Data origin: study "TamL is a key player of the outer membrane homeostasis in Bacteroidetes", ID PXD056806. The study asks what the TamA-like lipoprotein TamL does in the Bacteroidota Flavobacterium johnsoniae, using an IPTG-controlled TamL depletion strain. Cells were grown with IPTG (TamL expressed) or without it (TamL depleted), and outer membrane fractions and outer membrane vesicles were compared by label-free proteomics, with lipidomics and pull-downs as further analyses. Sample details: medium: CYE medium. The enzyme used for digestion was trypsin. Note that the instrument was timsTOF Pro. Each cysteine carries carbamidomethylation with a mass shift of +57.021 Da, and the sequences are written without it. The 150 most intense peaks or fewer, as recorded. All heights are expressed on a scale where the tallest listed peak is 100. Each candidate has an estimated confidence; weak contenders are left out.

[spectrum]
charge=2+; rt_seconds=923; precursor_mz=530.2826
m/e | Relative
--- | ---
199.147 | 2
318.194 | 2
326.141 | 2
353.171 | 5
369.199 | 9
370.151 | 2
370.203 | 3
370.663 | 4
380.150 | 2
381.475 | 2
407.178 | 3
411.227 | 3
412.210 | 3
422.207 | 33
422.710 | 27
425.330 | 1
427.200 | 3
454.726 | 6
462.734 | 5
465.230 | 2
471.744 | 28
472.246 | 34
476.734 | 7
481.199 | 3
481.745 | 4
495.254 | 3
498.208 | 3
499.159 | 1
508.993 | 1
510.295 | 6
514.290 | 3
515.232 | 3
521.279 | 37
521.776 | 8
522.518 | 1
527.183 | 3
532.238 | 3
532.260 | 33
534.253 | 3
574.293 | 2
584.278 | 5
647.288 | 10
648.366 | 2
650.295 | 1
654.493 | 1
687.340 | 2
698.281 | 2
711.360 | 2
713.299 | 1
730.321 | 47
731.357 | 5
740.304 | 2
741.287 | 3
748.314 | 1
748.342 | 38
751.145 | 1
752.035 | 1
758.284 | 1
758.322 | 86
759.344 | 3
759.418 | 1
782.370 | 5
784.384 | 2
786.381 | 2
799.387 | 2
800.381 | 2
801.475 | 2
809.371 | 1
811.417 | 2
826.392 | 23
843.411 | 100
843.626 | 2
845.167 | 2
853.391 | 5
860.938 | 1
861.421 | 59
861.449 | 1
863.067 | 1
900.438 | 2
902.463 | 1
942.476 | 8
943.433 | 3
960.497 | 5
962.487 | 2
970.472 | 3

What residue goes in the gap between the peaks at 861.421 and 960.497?
The interval measures 99.076 and matches valine (V), residue mass 99.068.

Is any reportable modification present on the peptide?
No, none to report.

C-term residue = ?
R (arginine).

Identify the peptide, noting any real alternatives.
VVLTDYHGR
Estimated confidence: confident, 99%

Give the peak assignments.
843.411 is y7-H2O; 861.421 is y7; 730.321 is y6-H2O; 748.342 is y6; 521.279 is parent-H2O^2; 422.207 is y7-H2O^2; 532.260 is y4; 471.744 is y8-H2O^2; 422.710 is y7-H2O^2+i; 647.288 is y5; 369.199 is y3; 942.476 is y8-H2O; 521.776 is parent-H2O^2+i; 510.295 is b5-H2O; 960.497 is y8; 370.203 is y3+i; 515.232 is y4-NH3; 199.147 is b2

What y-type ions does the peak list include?
y3, y4, y5, y6, y7 and y8.

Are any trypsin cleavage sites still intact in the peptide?
None present.

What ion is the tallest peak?
m/z 843.411: y7-H2O, the last 7 residues (LTDYHGR), charge 1+ after loss of water.